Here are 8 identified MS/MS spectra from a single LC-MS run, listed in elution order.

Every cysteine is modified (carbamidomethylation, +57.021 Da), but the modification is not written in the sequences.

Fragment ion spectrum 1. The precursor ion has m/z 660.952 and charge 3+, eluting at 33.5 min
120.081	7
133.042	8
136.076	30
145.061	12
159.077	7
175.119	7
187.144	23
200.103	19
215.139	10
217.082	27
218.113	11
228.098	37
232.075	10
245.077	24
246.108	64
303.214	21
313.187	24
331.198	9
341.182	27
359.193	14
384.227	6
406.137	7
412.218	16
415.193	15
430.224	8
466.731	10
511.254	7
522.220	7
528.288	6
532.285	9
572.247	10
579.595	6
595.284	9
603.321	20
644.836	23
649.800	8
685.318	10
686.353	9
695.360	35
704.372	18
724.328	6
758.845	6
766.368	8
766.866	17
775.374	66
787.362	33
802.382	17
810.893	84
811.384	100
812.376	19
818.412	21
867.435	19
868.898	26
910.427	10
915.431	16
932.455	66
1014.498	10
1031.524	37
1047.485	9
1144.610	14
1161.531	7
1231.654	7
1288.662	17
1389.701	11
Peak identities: y1 +R at 175.119, y5 at 595.284, y6 +E at 724.328, y8 +VS at 910.427, y9 +H at 1047.485, y10 +N at 1161.531, y11(2+) +H at 649.800, y12(2+) +A at 685.318, y13(2+) +F at 758.845, y14(2+) +G at 787.362, y15(2+) +Y at 868.898, y15(3+) at 579.595, b2 +DE at 245.077, a2 at 217.082, imm(F) at 120.081, imm(Y) at 136.076
Leading candidate: DEYGFAHNHVSEGAYER (very high, 99%)

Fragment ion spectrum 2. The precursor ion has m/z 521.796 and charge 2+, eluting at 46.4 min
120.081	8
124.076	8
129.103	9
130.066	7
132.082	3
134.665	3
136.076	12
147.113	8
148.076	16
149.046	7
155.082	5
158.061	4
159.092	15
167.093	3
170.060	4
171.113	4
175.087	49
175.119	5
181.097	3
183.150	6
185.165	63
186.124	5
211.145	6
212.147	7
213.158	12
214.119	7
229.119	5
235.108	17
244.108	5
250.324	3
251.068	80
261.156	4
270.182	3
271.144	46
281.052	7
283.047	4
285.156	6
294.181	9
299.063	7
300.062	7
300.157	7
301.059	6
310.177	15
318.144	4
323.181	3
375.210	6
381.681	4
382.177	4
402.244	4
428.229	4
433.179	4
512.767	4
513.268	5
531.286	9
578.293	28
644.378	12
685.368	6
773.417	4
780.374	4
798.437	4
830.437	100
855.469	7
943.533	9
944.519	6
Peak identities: y1 +R at 175.119, y3 +LN at 402.244, y4 +E at 531.286, y5 +L at 644.378, y6 +E at 773.417, y7 +G at 830.437, y8 +I at 943.533, b2 +VI at 213.158, b3 +G at 270.182, y4-H2O at 513.268, a2 at 185.165, int. IGE at 300.157
Leading candidate: VIGELELNR (very high, 99%)

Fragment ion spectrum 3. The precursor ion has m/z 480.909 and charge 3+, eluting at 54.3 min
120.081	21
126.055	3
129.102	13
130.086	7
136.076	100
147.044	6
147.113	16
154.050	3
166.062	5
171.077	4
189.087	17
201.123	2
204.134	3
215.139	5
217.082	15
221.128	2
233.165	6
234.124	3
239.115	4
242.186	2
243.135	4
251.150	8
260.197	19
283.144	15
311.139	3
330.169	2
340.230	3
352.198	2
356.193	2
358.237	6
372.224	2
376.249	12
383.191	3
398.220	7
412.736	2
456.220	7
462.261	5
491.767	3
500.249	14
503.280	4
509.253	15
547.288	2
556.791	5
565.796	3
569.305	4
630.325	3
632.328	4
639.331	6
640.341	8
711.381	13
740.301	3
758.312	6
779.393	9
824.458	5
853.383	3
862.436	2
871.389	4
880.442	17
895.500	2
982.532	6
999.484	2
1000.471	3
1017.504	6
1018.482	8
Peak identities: y1 +K at 147.113, y2 +L at 260.197, y4 +QD at 503.280, y5 +E at 632.328, y6 +F at 779.393, y7 +T at 880.442, y8 +H at 1017.504, y8(2+) at 509.253, y9(2+) +I at 565.796, y10(2+) +F at 639.331, b2 +YF at 311.139, y1-H2O at 129.102, y1-NH3 at 130.086, y2-H2O at 242.186, y7-H2O at 862.436, y8-H2O at 999.484, y8-NH3 at 1000.471, y8-H2O(2+) at 500.249, y9-H2O(2+) at 556.791, y10-H2O(2+) at 630.325, a2 at 283.144, int. HT at 239.115, int. IH at 251.150, int. IHT at 352.198, int. FIH at 398.220, imm(F) at 120.081, imm(Y) at 136.076
Leading candidate: YFIHTFEQDLK (very high, 99%)
Likely co-fragmented peptide: SEIESALAAIHDGK [z=3] - y2 at 204.134, b2 at 217.082, b3 at 330.169, y4 at 456.220, y5 at 569.305, y6 at 640.341, y7 at 711.381, y8 at 824.458, y9 at 895.500, y10 at 982.532

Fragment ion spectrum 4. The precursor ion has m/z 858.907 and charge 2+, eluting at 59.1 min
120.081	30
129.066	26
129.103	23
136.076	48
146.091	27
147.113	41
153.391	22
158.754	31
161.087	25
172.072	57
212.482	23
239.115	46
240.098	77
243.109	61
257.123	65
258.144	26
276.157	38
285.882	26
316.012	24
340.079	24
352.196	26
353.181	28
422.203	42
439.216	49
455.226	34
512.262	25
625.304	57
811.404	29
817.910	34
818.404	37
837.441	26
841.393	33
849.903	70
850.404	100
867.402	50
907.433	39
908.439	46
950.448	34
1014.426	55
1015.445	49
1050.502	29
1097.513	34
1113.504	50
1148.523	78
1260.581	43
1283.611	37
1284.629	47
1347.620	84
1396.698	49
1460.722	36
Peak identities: y1 +K at 147.113, y2 +E at 276.157, y3 +Y at 439.216, y4 +W at 625.304, y6 +NQ at 867.402, y7 +M(ox) at 1014.426, y8 +V at 1113.504, y9 +F at 1260.581, y10 +S at 1347.620, b2 +QQ at 257.123, b7 at 850.404, y1-H2O at 129.103, y2-H2O at 258.144, y10-CH4SO at 1283.611, y11-CH4SO at 1396.698, b2-H2O at 239.115, b2-NH3 at 240.098, b3-H2O at 352.196, b3-NH3 at 353.181, p-H2O(2+) at 849.903, int. NQ at 243.109, imm(F) at 120.081, imm(Y) at 136.076
Leading candidate: QQLSFVM(ox)NQWYEK (very high, 99%)

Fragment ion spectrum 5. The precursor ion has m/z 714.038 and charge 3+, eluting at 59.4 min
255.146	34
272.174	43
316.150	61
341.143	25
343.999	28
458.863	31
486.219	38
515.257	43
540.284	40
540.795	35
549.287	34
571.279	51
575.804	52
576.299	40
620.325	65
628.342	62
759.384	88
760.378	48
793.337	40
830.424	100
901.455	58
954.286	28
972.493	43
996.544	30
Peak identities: y2 +PR at 272.174, y4 +NE at 515.257, y5 +L at 628.342, y6 +M at 759.384, y7 +A at 830.424, y8 +A at 901.455, y9 +A at 972.493, b11 at 996.544, b12(2+) +T at 549.287, b14(2+) +AA at 620.325, y2-NH3 at 255.146, b12-H2O(2+) at 540.284, b13-H2O(2+) at 575.804, int. NEP at 341.143
Leading candidate: VAIVGHSFGGATAAAAMLNEPR (high, 90%)

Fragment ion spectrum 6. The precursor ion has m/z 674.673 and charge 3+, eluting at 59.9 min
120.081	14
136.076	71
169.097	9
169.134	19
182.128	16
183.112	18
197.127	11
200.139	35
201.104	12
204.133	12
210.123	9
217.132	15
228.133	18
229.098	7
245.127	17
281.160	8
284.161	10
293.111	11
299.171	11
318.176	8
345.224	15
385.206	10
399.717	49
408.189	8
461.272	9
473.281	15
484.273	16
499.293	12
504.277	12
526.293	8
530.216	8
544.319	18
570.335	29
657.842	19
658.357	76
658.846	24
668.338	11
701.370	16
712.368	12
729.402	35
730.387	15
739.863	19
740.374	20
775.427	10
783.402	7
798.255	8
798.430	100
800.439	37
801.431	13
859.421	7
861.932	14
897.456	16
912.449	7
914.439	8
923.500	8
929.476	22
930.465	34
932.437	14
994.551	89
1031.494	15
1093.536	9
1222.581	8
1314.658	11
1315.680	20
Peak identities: y3 +GLR at 345.224, y4 +Q at 473.281, y5 +A at 544.319, y6 +N at 658.357, y7 +A at 729.402, y8 +A at 800.439, y9 +E at 929.476, b4 at 299.171, b6 +VQ at 526.293, b8 +GF at 730.387, b9 +E at 859.421, b10 +A at 930.465, b11 +Y at 1093.536, b12 +E at 1222.581, y8-NH3 at 783.402, y14-H2O(2+) at 739.863, b4-H2O at 281.160, b8-H2O at 712.368, b10-H2O at 912.449, int. AGV at 228.133, imm(F) at 120.081, imm(Y) at 136.076
Leading candidate: LGAGVQGFEAYEAANAQGLR (very high, 98%)

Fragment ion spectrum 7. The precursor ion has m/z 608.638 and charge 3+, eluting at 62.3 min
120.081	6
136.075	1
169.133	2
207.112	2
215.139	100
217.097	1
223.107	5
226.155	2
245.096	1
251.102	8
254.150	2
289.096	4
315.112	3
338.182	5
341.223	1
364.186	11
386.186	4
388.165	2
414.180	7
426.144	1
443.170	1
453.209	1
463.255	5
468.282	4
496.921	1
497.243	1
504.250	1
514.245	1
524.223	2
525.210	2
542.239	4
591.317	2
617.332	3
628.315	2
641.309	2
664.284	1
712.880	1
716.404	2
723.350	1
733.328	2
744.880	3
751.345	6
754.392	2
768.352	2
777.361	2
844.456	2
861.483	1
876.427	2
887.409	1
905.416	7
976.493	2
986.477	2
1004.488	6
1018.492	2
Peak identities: y2 +YR at 338.182, y3 +D at 453.209, y6 +SDL at 768.352, y7 +H at 905.416, y8 +I at 1018.492, y12(2+) at 744.880, y12(3+) at 496.921, y7-H2O at 887.409, y12-CH4SO(2+) at 712.880, b2-H2O at 217.097, a2 at 207.112, imm(F) at 120.081, imm(Y) at 136.075
Leading candidate: FSTPM(ox)LIIHSDLDYR (high, 90%)

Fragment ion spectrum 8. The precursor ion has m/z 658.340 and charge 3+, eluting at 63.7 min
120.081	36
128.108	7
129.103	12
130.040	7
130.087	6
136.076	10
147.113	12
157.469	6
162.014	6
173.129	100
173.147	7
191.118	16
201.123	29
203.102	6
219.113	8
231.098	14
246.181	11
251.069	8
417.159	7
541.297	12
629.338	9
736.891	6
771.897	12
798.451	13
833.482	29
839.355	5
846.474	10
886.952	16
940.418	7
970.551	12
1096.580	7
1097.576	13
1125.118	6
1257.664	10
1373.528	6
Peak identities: y1 +K at 147.113, y2 +V at 246.181, y7 at 833.482, y8 +H at 970.551, y10 +TW at 1257.664, y10(2+) at 629.338, y13(2+) +ADV at 771.897, y15(2+) +TE at 886.952, b2 +TV at 201.123, y1-H2O at 129.103, y1-NH3 at 130.087, a2 at 173.129, int. TE-CO at 203.102, int. TE at 231.098, imm(F) at 120.081
Leading candidate: TVTEADVTWHPEFTIVK (high, 90%)

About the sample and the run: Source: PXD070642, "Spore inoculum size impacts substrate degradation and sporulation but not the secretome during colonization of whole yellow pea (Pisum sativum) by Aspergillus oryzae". Species in the dataset: Lathyrus oleraceus and Aspergillus oryzae RIB40. Cleavage enzyme: trypsin. The peptides were measured on Orbitrap Exploris 480.